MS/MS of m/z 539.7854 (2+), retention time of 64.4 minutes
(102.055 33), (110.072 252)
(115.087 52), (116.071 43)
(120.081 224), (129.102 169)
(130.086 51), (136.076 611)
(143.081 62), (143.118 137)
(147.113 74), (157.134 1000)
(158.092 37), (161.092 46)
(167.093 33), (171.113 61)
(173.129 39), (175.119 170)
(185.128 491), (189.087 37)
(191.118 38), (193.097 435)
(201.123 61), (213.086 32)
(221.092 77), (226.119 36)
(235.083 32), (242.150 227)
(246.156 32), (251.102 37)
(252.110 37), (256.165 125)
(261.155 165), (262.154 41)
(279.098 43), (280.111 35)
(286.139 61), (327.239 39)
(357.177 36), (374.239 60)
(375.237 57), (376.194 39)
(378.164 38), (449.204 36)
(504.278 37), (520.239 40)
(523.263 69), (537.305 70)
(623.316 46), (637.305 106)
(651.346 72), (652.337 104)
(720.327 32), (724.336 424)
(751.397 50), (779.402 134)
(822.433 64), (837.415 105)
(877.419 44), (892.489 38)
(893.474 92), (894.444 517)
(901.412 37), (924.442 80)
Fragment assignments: 175.119 y1+ +R | 262.154 y2+ +S | 376.194 y3+ +N | 523.263 y4+ +F | 637.305 y5+ +N | 724.336 y6+ +S | 837.415 y7+ +L | 894.444 y8+ +G | 185.128 b2+ +AL | 242.150 b3+ +G | 158.092 y1-NH3+ | 877.419 y8-NH3+ | 157.134 a2+ | 143.118 LG-CO internal | 171.113 LG internal | 173.129 LS-CO internal | 201.123 LS internal | 120.081 imm F
ID: ALGLSNFNSR
Confidence: 99%
Runners-up: -
Molecular formula: C46H75N15O15
Monoisotopic mass: 1077.5567 Da
Error: -0.4 ppm
Bonds covered: 8 of 9
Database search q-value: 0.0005
Apparently also in the isolation window: GYAFNHSADFETVR, charge 3, m/z 538.58; its peaks: 221.092 b2+ | 375.237 y3+ | 504.278 y4+ | 651.346 y5+ | 924.442 y8+

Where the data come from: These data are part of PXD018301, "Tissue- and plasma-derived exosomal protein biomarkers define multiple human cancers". Species in the dataset: Homo sapiens and Mus musculus. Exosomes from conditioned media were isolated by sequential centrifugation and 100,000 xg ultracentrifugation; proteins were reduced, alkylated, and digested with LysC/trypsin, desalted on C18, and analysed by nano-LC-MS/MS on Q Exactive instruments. Conditions of this sample: strain: Pan02 (pancreatic cancer cell line); material: exosomes from cell culture supernatant; extract: sequential ultracentrifugation, tryptic digest. Peptides were produced with trypsin as the protease. For these spectra the fragmentation method was HCD.